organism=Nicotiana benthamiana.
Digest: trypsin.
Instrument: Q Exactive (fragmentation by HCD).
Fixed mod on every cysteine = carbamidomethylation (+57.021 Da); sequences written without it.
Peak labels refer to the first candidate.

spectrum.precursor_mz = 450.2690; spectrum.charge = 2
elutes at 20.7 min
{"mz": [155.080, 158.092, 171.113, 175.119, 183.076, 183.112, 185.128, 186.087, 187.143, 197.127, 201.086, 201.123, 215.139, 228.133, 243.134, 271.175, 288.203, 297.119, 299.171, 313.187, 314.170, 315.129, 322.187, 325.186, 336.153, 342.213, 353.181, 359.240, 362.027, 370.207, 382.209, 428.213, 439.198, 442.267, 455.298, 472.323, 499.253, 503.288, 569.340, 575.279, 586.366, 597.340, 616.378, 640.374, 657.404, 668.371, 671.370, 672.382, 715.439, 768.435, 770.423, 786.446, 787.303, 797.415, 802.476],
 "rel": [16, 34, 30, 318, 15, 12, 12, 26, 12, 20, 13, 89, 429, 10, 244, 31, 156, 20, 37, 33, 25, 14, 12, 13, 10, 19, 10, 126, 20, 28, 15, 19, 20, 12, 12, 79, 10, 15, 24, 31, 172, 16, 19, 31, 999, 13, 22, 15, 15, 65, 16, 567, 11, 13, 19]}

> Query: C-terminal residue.
R, arginine.

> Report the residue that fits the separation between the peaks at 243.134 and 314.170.
Spacing 71.036 -> alanine (A), residue mass 71.037.

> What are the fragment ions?
158.09: y1-NH3, 175.12: y1, 183.08: EA-H2O internal, 185.13: LA internal, 186.09: AN internal, 201.09: EA internal, 215.14: a2, 228.13: NL internal, 243.13: b2, 271.18: y2-NH3, 288.20: y2, 297.12: EAN-H2O internal, 299.17: ANL internal, 314.17: b3, 315.13: EAN internal, 342.21: y3-NH3, 359.24: y3, 370.21: ANLA internal, 428.21: b4, 455.30: y4-NH3, 472.32: y4, 569.34: y5-NH3, 586.37: y5, 640.37: y6-NH3, 657.40: y6, 768.44: y7-H2O, 786.45: y7

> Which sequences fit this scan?
IEANLALR 0.99

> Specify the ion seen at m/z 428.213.
mz=428.213; ion=b4; description=the first 4 residues (IEAN), charge 1+